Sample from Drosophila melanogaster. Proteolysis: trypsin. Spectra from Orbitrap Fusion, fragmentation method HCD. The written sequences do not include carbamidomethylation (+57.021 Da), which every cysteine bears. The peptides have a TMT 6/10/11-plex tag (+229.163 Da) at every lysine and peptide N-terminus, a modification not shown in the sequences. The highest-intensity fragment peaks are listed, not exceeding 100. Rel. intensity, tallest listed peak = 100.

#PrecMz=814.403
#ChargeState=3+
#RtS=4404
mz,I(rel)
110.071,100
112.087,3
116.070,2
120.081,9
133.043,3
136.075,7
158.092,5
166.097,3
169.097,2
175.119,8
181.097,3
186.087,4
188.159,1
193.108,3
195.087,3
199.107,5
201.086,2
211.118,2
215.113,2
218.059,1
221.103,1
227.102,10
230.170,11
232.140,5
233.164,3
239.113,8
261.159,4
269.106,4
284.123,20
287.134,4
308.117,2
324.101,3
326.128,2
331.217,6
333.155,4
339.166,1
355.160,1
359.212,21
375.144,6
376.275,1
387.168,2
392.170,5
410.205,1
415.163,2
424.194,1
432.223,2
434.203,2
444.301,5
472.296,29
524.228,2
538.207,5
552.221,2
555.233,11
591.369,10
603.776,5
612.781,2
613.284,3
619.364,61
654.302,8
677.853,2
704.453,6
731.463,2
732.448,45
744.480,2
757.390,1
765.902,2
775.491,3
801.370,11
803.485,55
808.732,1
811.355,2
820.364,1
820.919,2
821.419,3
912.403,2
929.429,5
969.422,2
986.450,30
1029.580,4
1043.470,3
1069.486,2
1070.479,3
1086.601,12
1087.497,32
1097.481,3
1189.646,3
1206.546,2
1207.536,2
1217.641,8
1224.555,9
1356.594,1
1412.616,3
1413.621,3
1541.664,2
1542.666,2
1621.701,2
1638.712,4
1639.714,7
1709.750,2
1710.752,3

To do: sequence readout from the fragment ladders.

Converting the precursor at m/z 814.403 (3+) to neutral mass gives 2440.187 Da.

y series, C-terminal end first, starting from the mass of water plus a proton (19.018):
y1 175.119: +156.101 = R
y2 232.140: +57.021 = G
y3 392.170: +160.030 = C(+57.02)
y4 555.233: +163.063 = Y
y5 654.302: +99.069 = V
y6 801.370: +147.068 = F
y7 929.429: +128.059 = Q
y8 986.450: +57.021 = G
y9 1087.497: +101.047 = T
y10 1224.555: +137.058 = H
y12 1412.616: +188.061 = a gap, perhaps G + M, or S + T
y13 1541.664: +129.048 = E
y14 1638.712: +97.048 = P
y15 1709.750: +71.038 = A
MH+ minus the last y ion: 731.44 = an open gap

In the b series, reading runs from the N-terminus and begins at a proton (1.007):
b1 359.212: +358.205 = E with the terminal +229.16
b2 472.296: +113.084 = L/I
b3 619.364: +147.068 = F
b4 732.448: +113.084 = L/I
b5 803.485: +71.037 = A
b7 1029.580: +226.095 = a gap, perhaps E + P
b8 1086.601: +57.021 = G
b9 1217.641: +131.040 = M

matched_peptide = ELFIAPEGMHTGQFVYCGR; calculated_mass = 2440.187 Da. These steps cannot tell L from I.

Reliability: 99%
Identified fragments: 175.12 -> y1, 232.14 -> y2, 392.17 -> y3, 555.23 -> y4, 654.30 -> y5, 801.37 -> y6, 929.43 -> y7, 986.45 -> y8, 1087.50 -> y9, 1224.56 -> y10, 612.78 -> y10^2, 1412.62 -> y12, 1541.66 -> y13, 1638.71 -> y14, 1709.75 -> y15, 359.21 -> b1, 472.30 -> b2, 619.36 -> b3, 732.45 -> b4, 803.49 -> b5, 1029.58 -> b7, 1086.60 -> b8, 1217.64 -> b9, 677.85 -> b10^2, 820.92 -> b13^2, 158.09 -> y1-NH3, 215.11 -> y2-NH3, 375.14 -> y3-NH3, 538.21 -> y4-NH3, 912.40 -> y7-NH3, 969.42 -> y8-NH3, 1069.49 -> y9-H2O, 1070.48 -> y9-NH3, 1206.55 -> y10-H2O, 1207.54 -> y10-NH3, 603.78 -> y10-H2O^2, 331.22 -> a1, 444.30 -> a2, 591.37 -> a3, 704.45 -> a4, 775.49 -> a5, 1189.65 -> a9, 808.73 -> parent-NH3^3, 169.10 -> int. AP, 186.09 -> int. GQ, 199.11 -> int. PE-CO, 211.12 -> int. HT-CO, 218.06 -> int. CG, 221.10 -> int. HT-H2O, 227.10 -> int. PE, 233.16 -> int. LF-CO, 239.11 -> int. HT, 261.16 -> int. LF, 269.11 -> int. MH, 284.12 -> int. PEG, 287.13 -> int. TGQ, 324.10 -> int. YC, 326.13 -> int. GMH, 333.16 -> int. GQF, 355.16 -> int. APEG, 410.21 -> int. FVY, 415.16 -> int. PEGM, 424.19 -> int. HTGQ, 432.22 -> int. GQFV, 434.20 -> int. TGQF, 552.22 -> int. PEGMH, 110.07 -> immonium H, 112.09 -> immonium R-NH3, 120.08 -> immonium F, 133.04 -> immonium C(cam), 136.08 -> immonium Y, 230.17 -> cleaved tag, 613.28 -> y10^2+i, 821.42 -> b13^2+i, 1413.62 -> y12+i, 1542.67 -> y13+i, 1639.71 -> y14+i, 1710.75 -> y15+i